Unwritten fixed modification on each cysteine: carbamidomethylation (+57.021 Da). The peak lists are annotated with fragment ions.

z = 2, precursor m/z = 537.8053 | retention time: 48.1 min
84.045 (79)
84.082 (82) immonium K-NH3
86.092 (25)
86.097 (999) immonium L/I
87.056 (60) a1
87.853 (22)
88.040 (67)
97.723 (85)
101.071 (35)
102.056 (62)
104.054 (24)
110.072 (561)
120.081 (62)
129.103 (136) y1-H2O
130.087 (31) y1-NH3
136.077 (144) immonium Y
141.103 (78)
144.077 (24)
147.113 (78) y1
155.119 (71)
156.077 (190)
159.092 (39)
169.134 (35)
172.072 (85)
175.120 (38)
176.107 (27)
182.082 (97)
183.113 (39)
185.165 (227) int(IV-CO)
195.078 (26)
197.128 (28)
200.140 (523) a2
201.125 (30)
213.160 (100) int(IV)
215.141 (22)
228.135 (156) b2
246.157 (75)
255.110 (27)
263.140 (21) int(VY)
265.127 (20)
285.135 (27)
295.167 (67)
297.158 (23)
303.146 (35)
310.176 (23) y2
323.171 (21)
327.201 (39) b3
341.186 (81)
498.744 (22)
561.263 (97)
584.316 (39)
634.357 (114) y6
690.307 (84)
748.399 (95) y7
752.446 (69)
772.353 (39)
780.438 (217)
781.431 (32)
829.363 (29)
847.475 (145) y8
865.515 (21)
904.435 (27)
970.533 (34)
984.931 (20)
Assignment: NIVNPGAVYK (prob. 95%)
PTMs: none
Monoisotopic mass: 1073.5869 Da
Intensity explained: 50%
Bond coverage: 5 of 9

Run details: Species of origin: Nematostella vectensis. The sample: material: whole polyps (3 females pooled); strain: North Carolina population; treatment: control (20 °C, normal conditions). The peptides result from digestion with trypsin. MS instrument: Q Exactive | fragmentation: HCD.